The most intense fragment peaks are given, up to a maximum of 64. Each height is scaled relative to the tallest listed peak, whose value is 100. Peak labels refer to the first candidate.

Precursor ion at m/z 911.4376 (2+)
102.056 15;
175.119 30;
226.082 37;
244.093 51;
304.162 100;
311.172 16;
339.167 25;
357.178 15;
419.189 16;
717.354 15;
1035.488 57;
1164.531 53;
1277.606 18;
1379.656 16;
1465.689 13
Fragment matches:
ion	m/z
y(1) +R	175.12
y(2) +E	304.16
y(3) +D	419.19
y(6) +ANI	717.35
y(9) +GNF	1035.49
y(10) +E	1164.53
y(11) +I	1277.61
y(13) +ST	1465.69
b(2) +EN	244.09
b(3) +L	357.18
b(2)-H2O	226.08
b(3)-H2O	339.17
a(1)	102.06
Best match: ENLSTIEGNFANIDER
How sure: confident, 99%
PTMs: none; Precursor mass error: +3.6 ppm; Intensity explained: 93%; Precursor neutral mass: 1820.861 Da

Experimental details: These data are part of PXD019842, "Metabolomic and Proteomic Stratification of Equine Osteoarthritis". Source organism: Equus caballus. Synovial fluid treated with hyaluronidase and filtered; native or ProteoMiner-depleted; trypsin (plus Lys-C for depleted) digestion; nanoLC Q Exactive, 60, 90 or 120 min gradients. Experimental condition: material: synovial fluid; extract: ProteoMiner depleted. The peptides result from digestion with trypsin. Data were collected on Q Exactive.